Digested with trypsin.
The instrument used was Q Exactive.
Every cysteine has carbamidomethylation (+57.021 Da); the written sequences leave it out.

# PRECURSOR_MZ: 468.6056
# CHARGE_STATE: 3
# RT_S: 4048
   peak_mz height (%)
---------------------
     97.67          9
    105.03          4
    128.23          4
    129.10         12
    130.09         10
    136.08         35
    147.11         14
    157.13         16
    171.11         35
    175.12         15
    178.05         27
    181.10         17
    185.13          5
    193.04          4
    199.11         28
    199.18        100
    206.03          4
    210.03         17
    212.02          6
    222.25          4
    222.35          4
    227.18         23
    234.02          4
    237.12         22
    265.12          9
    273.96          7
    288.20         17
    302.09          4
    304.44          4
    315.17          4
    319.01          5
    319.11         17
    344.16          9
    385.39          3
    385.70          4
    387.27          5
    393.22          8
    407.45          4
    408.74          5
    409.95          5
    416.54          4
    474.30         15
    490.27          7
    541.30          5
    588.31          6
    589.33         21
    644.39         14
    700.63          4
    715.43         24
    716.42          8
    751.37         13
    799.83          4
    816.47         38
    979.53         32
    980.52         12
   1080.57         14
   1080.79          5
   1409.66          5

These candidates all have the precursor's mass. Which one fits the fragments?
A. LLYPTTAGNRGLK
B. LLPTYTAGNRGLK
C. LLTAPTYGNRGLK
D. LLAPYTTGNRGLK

B - LLPTYTAGNRGLK. The b and y ion matches total 7 for A, 10 for B, 4 for C and 4 for D.

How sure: very high
Assignments: y1 (147.11); y6 (644.39); y7 (715.43); y8 (816.47); y8^2 (408.74); y9 (979.53); y9^2 (490.27); y10 (1080.57); y11^2 (589.33); y11^3 (393.22); b2 (227.18); y1-H2O (129.10); y1-NH3 (130.09); a2 (199.18); int(GL) (171.11); int(PT-H2O) (181.10); int(PT) (199.11); int(TY-CO) (237.12); int(TY) (265.12); imm(Y) (136.08)